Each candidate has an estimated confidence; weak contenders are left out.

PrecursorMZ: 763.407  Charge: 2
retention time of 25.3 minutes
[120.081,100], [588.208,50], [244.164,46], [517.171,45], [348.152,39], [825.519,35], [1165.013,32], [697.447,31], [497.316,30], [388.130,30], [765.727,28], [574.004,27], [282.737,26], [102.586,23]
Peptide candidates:
  C[Pyro-carbamidomethyl]PFEAIQIINLPK, probability 70%
  something else, probability 30%
Explained peaks:
* 120.081 = imm(F)
* 244.164 = y2
* 348.152 = int FEA
* 388.130 = b3
* 517.171 = b4
* 588.208 = b5
* 825.519 = y7

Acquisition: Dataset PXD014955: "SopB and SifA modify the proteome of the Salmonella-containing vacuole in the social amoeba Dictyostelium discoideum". The study's record names Dictyostelium discoideum and Salmonella enterica subsp. enterica serovar Typhimurium str. 14028S. The sample: fraction: gel slice 1. Proteins were subjected to digestion with trypsin. Mass spectrometer: Q Exactive. Fragmentation method: HCD.